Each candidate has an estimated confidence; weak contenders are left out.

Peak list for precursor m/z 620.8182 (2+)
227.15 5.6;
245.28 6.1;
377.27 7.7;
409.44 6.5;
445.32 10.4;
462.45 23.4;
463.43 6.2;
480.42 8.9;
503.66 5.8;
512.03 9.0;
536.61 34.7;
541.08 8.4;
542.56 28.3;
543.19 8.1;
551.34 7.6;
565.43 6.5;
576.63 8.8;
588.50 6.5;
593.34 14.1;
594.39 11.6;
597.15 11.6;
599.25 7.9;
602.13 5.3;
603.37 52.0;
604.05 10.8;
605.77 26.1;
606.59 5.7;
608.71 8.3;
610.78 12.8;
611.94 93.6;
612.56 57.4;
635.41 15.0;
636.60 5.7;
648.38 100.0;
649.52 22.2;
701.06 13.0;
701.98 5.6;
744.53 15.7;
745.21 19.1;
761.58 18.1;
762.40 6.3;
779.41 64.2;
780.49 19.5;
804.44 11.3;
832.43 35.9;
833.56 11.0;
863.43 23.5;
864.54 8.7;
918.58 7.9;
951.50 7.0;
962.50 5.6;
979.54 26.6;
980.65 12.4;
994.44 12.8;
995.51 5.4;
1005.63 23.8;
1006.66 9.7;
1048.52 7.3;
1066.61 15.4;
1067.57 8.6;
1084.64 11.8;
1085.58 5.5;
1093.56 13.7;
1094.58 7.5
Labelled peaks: [(409.44, "y3"), (480.42, "y4"), (551.34, "y5"), (648.38, "y6"), (779.41, "y7"), (512.03, "y9²⁺"), (462.45, "b4"), (593.34, "b5"), (832.43, "b8"), (979.54, "b9"), (1066.61, "b10"), (245.28, "y2-NH3"), (918.58, "y8-NH3"), (445.32, "b4-NH3"), (962.50, "b9-NH3"), (1048.52, "b10-H2O"), (565.43, "a5"), (804.44, "a8"), (951.50, "a9"), (611.94, "prec-H2O²⁺"), (463.43, "b4 isotope"), (649.52, "y6 isotope"), (780.49, "y7 isotope"), (833.56, "b8 isotope"), (980.65, "b9 isotope"), (1067.57, "b10 isotope")]
Sequence: AFSRMPAAFSR
Posterior probability: 99%
Runners-up: -
Mods: none
Intensity explained: 50%
Bond coverage: 8 of 10
Observed mass: 1239.622 Da
Residues the ladder does not order: A1-F2, S3-R4

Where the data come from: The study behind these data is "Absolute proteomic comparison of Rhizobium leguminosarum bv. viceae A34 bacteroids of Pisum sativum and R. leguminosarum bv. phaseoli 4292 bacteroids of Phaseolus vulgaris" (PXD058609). Sample conditions: material: root nodule bacteroids. Digestion protease: trypsin. Measured on LTQ Orbitrap (CID). MS2 resolution: low (0.5 m/z tolerance).